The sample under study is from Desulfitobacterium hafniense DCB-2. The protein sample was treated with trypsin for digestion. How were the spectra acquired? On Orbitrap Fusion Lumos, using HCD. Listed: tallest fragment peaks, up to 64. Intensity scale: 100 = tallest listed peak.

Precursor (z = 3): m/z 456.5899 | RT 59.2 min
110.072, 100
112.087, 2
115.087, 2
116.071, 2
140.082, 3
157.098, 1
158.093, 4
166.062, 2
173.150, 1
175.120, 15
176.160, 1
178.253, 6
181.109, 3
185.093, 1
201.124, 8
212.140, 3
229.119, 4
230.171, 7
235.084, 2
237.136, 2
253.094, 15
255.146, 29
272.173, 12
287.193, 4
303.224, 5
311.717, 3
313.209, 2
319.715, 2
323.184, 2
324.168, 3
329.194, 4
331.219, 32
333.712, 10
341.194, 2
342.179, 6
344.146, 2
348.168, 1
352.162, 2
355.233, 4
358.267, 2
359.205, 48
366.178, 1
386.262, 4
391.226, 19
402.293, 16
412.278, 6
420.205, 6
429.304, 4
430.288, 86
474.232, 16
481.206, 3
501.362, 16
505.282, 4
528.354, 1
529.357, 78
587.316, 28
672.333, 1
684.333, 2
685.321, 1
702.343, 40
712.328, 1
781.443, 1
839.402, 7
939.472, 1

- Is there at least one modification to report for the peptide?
  Yes. To be listed: a TMT 6/10/11-plex tag on the N-terminus.

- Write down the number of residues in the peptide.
  10 residues.

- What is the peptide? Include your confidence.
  {"[+229.1629]-TVVHDLDSPR": "confident, 99%"}

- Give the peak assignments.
  110.072 [immonium H], 430.288 [b2], 529.357 [b3], 359.205 [y3], 702.343 [y6], 331.219 [b1], 255.146 [y2-17], 587.316 [y5], 391.226 [b5^2], 501.362 [a3], 474.232 [y4], 402.293 [a2], 175.120 [y1], 253.094 [int. HD], 272.173 [y2], 333.712 [b4^2], 201.124 [int. DL-28], 839.402 [y7], 230.171 [whole tag], 342.179 [y3-17], 412.278 [b2-18], 420.205 [y7^2], 303.224 [a1], 158.093 [y1-17], 229.119 [int. DL], 505.282 [b7^2], 481.206 [int. HDLD], 237.136 [int. VH], 684.333 [y6-18], 344.146 [int. DLD], 341.194 [y3-18], 352.162 [int. VHD], 112.087 [immonium R-17], 685.321 [y6-17], 157.098 [int. SP-28], 781.443 [b5], 185.093 [int. SP], 366.178 [int. HDL]

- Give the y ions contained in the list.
  y1, y2, y3, y4, y5, y6 and y7.

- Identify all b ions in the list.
  b1, b2, b3, b4, b5 and b7.

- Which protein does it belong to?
  ATP-dependent endonuclease of the OLD family-like protein (Dhaf_4449, B8FVQ2), residues 440 to 449.

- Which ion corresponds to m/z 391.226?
  The peak at m/z 391.226 is assigned to b5^2, which represents the first 5 residues (TVVHD), charge 2+.